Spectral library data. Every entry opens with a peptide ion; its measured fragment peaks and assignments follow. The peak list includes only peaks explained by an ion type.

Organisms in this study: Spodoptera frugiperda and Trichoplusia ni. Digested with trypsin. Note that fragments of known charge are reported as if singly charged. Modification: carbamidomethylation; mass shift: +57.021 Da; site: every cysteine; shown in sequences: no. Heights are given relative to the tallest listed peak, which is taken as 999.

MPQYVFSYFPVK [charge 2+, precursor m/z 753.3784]
pico m/z 120.081, int. 100 [imm(F)]
pico m/z 129.102, int. 70 [y1-18]
pico m/z 130.086, int. 62 [y1-17]
pico m/z 136.076, int. 91 [imm(Y)]
pico m/z 147.113, int. 225 [y1]
pico m/z 169.134, int. 67 [internal-PV-28]
pico m/z 197.128, int. 172 [internal-PV]
pico m/z 198.125, int. 52 [internal-PQ-28]
pico m/z 201.106, int. 78 [a2]
pico m/z 226.119, int. 500 [internal-PQ]
pico m/z 229.100, int. 72 [b2]
pico m/z 245.129, int. 57 [internal-FP]
pico m/z 264.133, int. 65 [internal-QY-28]
pico m/z 292.129, int. 59 [internal-QY]
pico m/z 343.235, int. 856 [y3]
pico m/z 357.160, int. 233 [b3]
pico m/z 389.183, int. 356 [internal-PQY]
pico m/z 488.252, int. 212 [internal-PQYV]
pico m/z 490.302, int. 270 [y4]
pico m/z 520.223, int. 52 [b4]
pico m/z 630.333, int. 69 [y10-18^2+]
pico m/z 887.469, int. 753 [y7]
pico m/z 986.539, int. 599 [y8]
pico m/z 1149.602, int. 999 [y9]
pico m/z 1260.629, int. 178 [y10-17]
pico m/z 1277.652, int. 444 [y10]
pico m/z 1374.703, int. 254 [y11]
Estimated confidence: very high

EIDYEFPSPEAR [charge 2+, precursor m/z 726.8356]
pico m/z 120.080, int. 33 [imm(F)]
pico m/z 136.076, int. 206 [imm(Y)]
pico m/z 175.118, int. 58 [y1]
pico m/z 215.139, int. 290 [a2]
pico m/z 225.123, int. 116 [b2-18]
pico m/z 246.156, int. 119 [y2]
pico m/z 251.103, int. 105 [internal-DY-28]
pico m/z 279.096, int. 42 [internal-DY]
pico m/z 293.114, int. 47 [internal-YE]
pico m/z 340.149, int. 179 [b3-18]
pico m/z 358.164, int. 93 [b3]
pico m/z 408.141, int. 46 [internal-DYE]
pico m/z 472.250, int. 36 [y4]
pico m/z 559.287, int. 102 [y5]
pico m/z 632.257, int. 37 [b5-18]
pico m/z 639.309, int. 38 [y6-17]
pico m/z 656.338, int. 999 [y6]
pico m/z 803.406, int. 591 [y7]
pico m/z 932.447, int. 247 [y8]
pico m/z 1095.512, int. 250 [y9]
pico m/z 1210.542, int. 316 [y10]
Estimated confidence: very high

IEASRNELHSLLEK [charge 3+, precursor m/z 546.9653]
pico m/z 129.102, int. 42 [y1-18]
pico m/z 130.086, int. 62 [y1-17]
pico m/z 147.112, int. 154 [y1]
pico m/z 173.129, int. 70 [internal-SL-28]
pico m/z 201.123, int. 68 [internal-SL]
pico m/z 215.139, int. 249 [a2]
pico m/z 243.133, int. 64 [b2]
pico m/z 258.143, int. 40 [y2-18]
pico m/z 363.711, int. 45 [y6^2+]
pico m/z 389.236, int. 38 [y3]
pico m/z 525.762, int. 42 [b9^2+]
pico m/z 560.285, int. 159 [b10-18^2+]
pico m/z 560.767, int. 63 [b10-17^2+]
pico m/z 569.282, int. 124 [b10^2+]
pico m/z 589.351, int. 121 [y5]
pico m/z 625.831, int. 49 [b11^2+]
pico m/z 682.364, int. 58 [b12^2+]
pico m/z 689.880, int. 48 [y12-18^2+]
pico m/z 726.407, int. 63 [y6]
pico m/z 754.390, int. 63 [y13-18^2+]
pico m/z 800.390, int. 163 [b7]
pico m/z 913.462, int. 153 [b8]
pico m/z 1396.755, int. 587 [y12]
pico m/z 1525.797, int. 999 [y13]
Estimated confidence: very high